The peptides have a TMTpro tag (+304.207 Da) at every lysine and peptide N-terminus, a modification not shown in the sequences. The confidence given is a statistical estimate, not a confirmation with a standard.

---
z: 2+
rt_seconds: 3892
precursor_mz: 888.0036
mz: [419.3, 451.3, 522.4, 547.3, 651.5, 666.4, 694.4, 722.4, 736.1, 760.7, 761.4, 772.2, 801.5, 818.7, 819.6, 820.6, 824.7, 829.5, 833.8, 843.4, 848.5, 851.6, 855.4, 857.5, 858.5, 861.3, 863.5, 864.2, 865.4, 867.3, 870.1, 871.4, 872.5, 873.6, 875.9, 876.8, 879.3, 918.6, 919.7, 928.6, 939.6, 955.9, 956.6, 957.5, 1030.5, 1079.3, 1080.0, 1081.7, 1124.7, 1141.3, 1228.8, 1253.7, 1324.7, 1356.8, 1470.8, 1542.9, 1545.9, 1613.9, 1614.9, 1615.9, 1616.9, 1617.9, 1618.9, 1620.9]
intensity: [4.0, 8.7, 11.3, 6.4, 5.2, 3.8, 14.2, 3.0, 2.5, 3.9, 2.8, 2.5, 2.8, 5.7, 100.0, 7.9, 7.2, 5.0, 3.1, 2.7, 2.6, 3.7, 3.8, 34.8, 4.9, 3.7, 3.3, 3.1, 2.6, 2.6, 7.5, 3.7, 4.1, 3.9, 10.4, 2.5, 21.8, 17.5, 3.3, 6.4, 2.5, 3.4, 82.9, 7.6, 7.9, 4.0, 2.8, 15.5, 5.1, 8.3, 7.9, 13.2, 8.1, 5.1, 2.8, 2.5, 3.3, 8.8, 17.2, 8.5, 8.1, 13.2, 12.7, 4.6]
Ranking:
#1 NQFYVPAEAK [99%]
Formula: C70[13C]14H129N15[15N]4O22; Calculated mass: 1773.9911 Da; Precursor error: +0.9 ppm; Intensity explained: 68%; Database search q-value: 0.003; Source protein: Large ribosomal subunit protein uL30 (RpL7, P32100); Precursor neutral mass: 1773.993 Da; Order not fixed by the main ion series: none
Assignments: 451.3 y1, 522.4 y2, 651.5 y3, 722.4 y4, 819.6 y5, 918.6 y6, 1081.7 y7, 1228.8 y8, 1356.8 y9, 419.3 b1, 547.3 b2, 694.4 b3, 857.5 b4, 956.6 b5, 1124.7 b7, 1253.7 b8, 1324.7 b9, 801.5 y5-H2O, 939.6 b5-NH3, 666.4 a3, 829.5 a4, 928.6 a5, 879.3 parent-H2O^2, 820.6 y5 13C, 858.5 b4 13C, 919.7 y6 13C, 957.5 b5 13C

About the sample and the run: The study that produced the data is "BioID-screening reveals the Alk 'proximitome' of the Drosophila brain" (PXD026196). The sample under study is from Drosophila melanogaster. Streptavidin pull-down of biotinylated proteins from larval brains, on-bead LysC/trypsin digestion, TMTpro labelling, high-pH reversed-phase fractionation; nanoLC C18 on Orbitrap Fusion Lumos, data-dependent SPS-MS3 reporter quantitation. Experimental condition: material: larval brain; extract: streptavidin pull-down of biotinylated proteins. The digest was prepared with trypsin. The measurements used Orbitrap Fusion Lumos as the mass spectrometer and CID for fragmentation. Low-resolution MS/MS; allow 0.5 m/z on fragment masses.